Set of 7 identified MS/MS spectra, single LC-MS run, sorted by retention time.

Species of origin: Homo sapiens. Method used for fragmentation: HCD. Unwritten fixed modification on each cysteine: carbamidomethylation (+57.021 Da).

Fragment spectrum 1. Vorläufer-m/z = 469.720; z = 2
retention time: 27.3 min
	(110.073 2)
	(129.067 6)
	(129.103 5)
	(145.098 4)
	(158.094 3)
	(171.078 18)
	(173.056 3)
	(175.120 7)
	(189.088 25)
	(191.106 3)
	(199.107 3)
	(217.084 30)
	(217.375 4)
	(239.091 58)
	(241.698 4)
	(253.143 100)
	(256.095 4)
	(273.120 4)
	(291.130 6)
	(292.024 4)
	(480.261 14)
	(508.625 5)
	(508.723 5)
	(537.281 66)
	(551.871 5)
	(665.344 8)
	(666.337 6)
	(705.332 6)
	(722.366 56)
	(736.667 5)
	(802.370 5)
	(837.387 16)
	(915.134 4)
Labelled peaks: y1 +R = 175.120, y4 +GTF = 480.261, y5 +G = 537.281, y6 +Q = 665.344, y7 +G = 722.366, y8 +D = 837.387, b2 +TD = 217.084, y1-NH3 = 158.094, y7-NH3 = 705.332, b3-H2O = 256.095, a2 = 189.088, internal-DG = 173.056
First choice: TDGQGGTFR
ID confidence: firm, 99%
Runners-up: none
Mods: none
Monoisotopic mass: 937.4254 Da
Precursor neutral mass: 937.425 Da

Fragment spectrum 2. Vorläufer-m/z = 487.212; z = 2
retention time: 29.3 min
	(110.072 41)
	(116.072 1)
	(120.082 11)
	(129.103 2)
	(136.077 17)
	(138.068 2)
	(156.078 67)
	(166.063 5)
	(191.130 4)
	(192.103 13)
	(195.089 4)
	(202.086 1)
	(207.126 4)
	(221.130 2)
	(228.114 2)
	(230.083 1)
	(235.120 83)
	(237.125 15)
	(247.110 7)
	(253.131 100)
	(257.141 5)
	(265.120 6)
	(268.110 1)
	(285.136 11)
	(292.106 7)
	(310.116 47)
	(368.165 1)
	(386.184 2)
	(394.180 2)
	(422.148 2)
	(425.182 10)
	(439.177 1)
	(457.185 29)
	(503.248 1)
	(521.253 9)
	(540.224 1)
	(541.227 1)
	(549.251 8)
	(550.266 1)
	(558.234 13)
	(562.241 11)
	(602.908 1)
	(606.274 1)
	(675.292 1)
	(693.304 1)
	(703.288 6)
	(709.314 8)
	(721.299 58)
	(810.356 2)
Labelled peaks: y1 +H = 156.078, y2 +P = 253.131, y3 +D = 368.165, y4 +G = 425.182, y5 +H = 562.241, y6 +F = 709.314, y7 +T = 810.356, b2 +YT = 265.120, b4 +FH = 549.251, b5 +G = 606.274, b6 +D = 721.299, y1-H2O = 138.068, y2-H2O = 235.120, b2-H2O = 247.110, b3-H2O = 394.180, b6-H2O = 703.288, a2 = 237.125, a4 = 521.253, a6 = 693.304, internal-HG = 195.089, internal-FH-CO = 257.141, internal-FH = 285.136, internal-HGD = 310.116, internal-TFH = 386.184, internal-FHGD = 457.185, imm(H) = 110.072, imm(F) = 120.082, imm(Y) = 136.077
First choice: YTFHGDPH
ID confidence: firm, 99%
Runners-up: none
Mods: none
Monoisotopic mass: 972.4090 Da
Precursor neutral mass: 972.409 Da

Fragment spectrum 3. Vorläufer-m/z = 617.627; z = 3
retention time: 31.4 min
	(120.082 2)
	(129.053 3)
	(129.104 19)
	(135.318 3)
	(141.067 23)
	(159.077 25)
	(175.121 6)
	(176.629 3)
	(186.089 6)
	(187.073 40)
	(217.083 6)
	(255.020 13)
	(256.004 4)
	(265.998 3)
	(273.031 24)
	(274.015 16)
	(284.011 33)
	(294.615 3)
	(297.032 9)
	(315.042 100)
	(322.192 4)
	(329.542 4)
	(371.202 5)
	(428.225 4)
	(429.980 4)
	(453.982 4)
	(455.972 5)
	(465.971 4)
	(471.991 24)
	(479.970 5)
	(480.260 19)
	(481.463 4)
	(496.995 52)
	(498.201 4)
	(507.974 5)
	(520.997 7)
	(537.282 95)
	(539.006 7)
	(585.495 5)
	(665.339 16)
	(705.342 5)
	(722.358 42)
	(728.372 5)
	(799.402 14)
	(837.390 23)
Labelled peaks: y1 +R = 175.121, y2 +F = 322.192, y4 +GT = 480.260, y5 +G = 537.282, y6 +Q = 665.339, y7 +G = 722.358, y8 +D = 837.390, b2 +GE = 187.073, b9 = 799.402, y7-NH3 = 705.342, a2 = 159.077, internal-GQ = 186.089, internal-TD = 217.083, imm(F) = 120.082
First choice: GEEGLKGGAGGTDGQGGTFR
ID confidence: good, 90%
Runners-up: none
Mods: none
Monoisotopic mass: 1849.8555 Da
Precursor neutral mass: 1849.859 Da

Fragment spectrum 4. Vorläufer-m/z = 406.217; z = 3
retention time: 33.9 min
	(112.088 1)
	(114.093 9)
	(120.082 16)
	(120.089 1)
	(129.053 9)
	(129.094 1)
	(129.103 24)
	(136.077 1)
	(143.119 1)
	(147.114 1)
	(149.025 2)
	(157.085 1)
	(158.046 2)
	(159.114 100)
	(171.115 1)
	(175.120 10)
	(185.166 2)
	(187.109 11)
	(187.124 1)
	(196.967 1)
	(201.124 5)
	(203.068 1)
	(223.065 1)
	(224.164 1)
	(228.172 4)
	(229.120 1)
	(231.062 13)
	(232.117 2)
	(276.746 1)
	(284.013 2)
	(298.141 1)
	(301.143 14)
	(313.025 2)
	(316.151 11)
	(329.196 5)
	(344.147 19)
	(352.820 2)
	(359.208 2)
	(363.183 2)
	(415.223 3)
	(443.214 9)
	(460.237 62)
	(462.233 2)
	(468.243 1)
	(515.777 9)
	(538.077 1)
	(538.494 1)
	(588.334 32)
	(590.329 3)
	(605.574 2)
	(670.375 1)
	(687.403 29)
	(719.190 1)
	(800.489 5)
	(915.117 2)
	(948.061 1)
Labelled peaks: y1 +R = 175.120, y3 +GM = 363.183, y4 +P = 460.237, y5 +K = 588.334, y6 +V = 687.403, y7 +I = 800.489, y9^2 +N(+0.98)D = 515.777, b2 +SV = 187.109, y4-NH3 = 443.214, y6-NH3 = 670.375, a2 = 159.114, internal-DI-CO = 201.124, internal-N(+0.98)D-CO = 203.068, internal-VK = 228.172, internal-DI = 229.120, internal-N(+0.98)D = 231.062, internal-N(+0.98)DI = 344.147, imm(R-NH3) = 112.088
First choice: SVN(+0.98)DIVKPGMR
ID confidence: firm, 99%
Runners-up: none
Mods: deamidation on N3
Monoisotopic mass: 1215.6282 Da
Precursor neutral mass: 1215.629 Da

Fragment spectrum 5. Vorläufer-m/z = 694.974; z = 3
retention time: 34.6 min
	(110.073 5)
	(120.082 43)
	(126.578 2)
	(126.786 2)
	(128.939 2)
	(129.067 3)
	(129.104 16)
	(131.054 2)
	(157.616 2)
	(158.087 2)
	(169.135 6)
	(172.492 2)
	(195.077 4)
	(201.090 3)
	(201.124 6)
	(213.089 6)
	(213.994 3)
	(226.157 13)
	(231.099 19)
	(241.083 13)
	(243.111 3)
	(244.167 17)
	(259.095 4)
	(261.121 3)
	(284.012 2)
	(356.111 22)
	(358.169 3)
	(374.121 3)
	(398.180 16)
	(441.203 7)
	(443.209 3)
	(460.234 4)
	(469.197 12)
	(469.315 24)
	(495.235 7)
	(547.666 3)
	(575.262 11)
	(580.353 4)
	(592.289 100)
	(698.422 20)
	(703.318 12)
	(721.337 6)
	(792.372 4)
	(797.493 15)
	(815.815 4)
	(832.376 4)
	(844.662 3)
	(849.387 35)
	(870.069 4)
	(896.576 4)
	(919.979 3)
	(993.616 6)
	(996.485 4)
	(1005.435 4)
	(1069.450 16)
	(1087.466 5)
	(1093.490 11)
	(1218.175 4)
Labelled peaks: y2 +QN = 261.121, y3 +H = 398.180, y4 +P = 495.235, y5 +P = 592.289, y6 +E = 721.337, y7 +A = 792.372, y8 +G = 849.387, b2 +EE = 259.095, b3 +D = 374.121, b9 = 1087.466, y2-H2O = 243.111, y5-NH3 = 575.262, y6-H2O = 703.318, y8-NH3 = 832.376, y10-NH3 = 1093.490, b2-H2O = 241.083, b3-H2O = 356.111, b4-H2O = 469.197, b9-H2O = 1069.450, a2 = 231.099, internal-GA = 129.067, internal-AE = 201.090, internal-PPHQ = 460.234, imm(H) = 110.073, imm(F) = 120.082
First choice: EEDLEDKNNFGAEPPHQN
ID confidence: firm, 99%
Runners-up: none
Mods: none
Monoisotopic mass: 2081.8926 Da
Precursor neutral mass: 2081.900 Da

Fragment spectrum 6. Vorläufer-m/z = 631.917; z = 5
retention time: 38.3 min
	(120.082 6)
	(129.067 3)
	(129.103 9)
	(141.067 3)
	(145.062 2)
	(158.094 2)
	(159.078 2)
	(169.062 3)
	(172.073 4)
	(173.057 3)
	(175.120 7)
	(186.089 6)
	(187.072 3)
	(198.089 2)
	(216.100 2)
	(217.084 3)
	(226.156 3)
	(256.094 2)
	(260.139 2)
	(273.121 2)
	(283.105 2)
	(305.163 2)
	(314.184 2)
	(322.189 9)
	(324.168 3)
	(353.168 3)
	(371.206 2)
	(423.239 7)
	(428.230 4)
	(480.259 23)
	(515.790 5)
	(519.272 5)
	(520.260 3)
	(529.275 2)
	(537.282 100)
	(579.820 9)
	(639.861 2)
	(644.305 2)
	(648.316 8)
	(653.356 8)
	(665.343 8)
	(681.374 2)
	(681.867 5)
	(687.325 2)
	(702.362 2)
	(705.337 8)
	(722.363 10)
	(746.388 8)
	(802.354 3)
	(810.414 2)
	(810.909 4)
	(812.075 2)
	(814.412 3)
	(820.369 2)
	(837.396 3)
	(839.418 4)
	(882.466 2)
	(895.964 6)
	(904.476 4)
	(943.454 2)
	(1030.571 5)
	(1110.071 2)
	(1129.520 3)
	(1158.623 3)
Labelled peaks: y1 +R = 175.120, y2 +F = 322.189, y3 +T = 423.239, y4 +G = 480.259, y5 +G = 537.282, y6 +Q = 665.343, y7 +G = 722.363, y8 +D = 837.396, b2 +PK = 226.156, b8 = 1030.571, b8^2 = 515.790, b9^2 +Q = 579.820, b10^2 +F = 653.356, b11^2 +G = 681.867, b12^2 +E = 746.388, b13^2 +E = 810.909, b14^2 +G = 839.418, b15^2 +L = 895.964, b23^3 = 812.075, y1-NH3 = 158.094, y2-NH3 = 305.163, y5-H2O = 519.272, y5-NH3 = 520.260, y5-H2O^2 = 260.139, y6-NH3 = 648.316, y6-H2O^2 = 324.168, y7-NH3 = 705.337, y7-NH3^2 = 353.168, y8-NH3 = 820.369, internal-GA = 129.067, internal-GT-H2O = 141.067, internal-DG-CO = 145.062, internal-GT = 159.078, internal-GE-H2O = 169.062, internal-DG = 173.057, internal-GQ = 186.089, internal-GE = 187.072, internal-GGT-H2O = 198.089, internal-GGT = 216.100, internal-TD = 217.084, internal-KGGA = 314.184, imm(F) = 120.082
First choice: PKKREIYDQFGEEGLKGGAGGTDGQGGTFR
ID confidence: firm, 98%
Runners-up: none
Mods: none
Monoisotopic mass: 3154.5432 Da
Precursor neutral mass: 3154.549 Da

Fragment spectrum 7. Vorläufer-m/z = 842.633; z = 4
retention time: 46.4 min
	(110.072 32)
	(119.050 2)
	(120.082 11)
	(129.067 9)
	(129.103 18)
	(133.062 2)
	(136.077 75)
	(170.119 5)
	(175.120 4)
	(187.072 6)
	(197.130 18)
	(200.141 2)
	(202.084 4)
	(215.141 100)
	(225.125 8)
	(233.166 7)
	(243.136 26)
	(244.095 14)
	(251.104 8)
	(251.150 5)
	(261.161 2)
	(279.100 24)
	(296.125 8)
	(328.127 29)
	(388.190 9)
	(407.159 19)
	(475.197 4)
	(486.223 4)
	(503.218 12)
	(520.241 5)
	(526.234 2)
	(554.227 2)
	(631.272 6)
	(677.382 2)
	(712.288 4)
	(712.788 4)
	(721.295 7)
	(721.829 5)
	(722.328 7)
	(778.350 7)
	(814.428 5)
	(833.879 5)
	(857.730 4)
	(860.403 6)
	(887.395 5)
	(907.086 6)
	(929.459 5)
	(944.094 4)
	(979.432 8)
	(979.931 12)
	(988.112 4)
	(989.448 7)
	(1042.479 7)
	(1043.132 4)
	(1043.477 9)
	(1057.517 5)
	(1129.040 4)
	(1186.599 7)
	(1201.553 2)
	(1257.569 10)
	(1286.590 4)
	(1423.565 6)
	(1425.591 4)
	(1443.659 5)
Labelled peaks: y3 +HGD = 328.127, y4 +F = 475.197, y8 = 1042.479, y11 +GGT = 1257.569, y13^2 +GQ = 721.829, y20^2 = 979.432, y21^2 +K = 1043.477, y26^3 = 857.730, b2 +EI = 243.136, y6-H2O = 721.295, b2-H2O = 225.125, b3-H2O = 388.190, b4-H2O = 503.218, b5-H2O = 631.272, b6-H2O = 778.350, a2 = 215.141, internal-GA = 129.067, internal-GE = 187.072, internal-DQ = 244.095, internal-YD-CO = 251.104, internal-YD = 279.100, internal-YDQ = 407.159, internal-IYDQ = 520.241, internal-YDQF = 554.227, imm(H) = 110.072, imm(F) = 120.082, imm(Y) = 136.077, y13^2 13C = 722.328, y20^2 13C = 979.931
First choice: EIYDQFGEEGLKGGAGGTDGQGGTFRYTFHGD with an M+1 precursor
ID confidence: good, 90%
Runners-up: none
Mods: none
Monoisotopic mass: 3365.4861 Da
Precursor neutral mass: 3366.503 Da (M+1 peak)